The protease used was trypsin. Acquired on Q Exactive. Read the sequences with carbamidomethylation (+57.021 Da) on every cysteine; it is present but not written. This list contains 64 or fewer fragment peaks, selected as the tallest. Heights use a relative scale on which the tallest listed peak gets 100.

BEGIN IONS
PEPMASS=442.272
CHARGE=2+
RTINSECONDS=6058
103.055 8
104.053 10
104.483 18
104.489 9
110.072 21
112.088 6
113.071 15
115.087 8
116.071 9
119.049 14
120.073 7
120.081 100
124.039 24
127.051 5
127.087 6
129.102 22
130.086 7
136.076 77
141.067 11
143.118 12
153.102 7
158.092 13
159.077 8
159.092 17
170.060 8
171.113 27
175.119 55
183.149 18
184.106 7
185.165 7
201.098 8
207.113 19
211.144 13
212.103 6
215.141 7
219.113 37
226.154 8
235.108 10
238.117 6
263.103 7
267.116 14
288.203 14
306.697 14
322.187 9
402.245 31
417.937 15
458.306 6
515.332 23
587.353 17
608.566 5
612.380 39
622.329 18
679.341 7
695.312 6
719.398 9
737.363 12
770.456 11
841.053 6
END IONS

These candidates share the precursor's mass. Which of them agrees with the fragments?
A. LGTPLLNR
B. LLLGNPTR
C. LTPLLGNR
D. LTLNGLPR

Selected: A, LGTPLLNR. Matched b and y fragment ions: 7 for A, 2 for B, 3 for C and 4 for D.

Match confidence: near certain
What each peak is:
| m/z | ion |
|---|---|
| 175.119 | y1 |
| 402.245 | y3 |
| 515.332 | y4 |
| 612.380 | y5 |
| 306.697 | y5^2+ |
| 770.456 | y7 |
| 171.113 | b2 |
| 158.092 | y1-17 |
| 153.102 | b2-18 |
| 143.118 | a2 |
| 112.088 | imm(R-17) |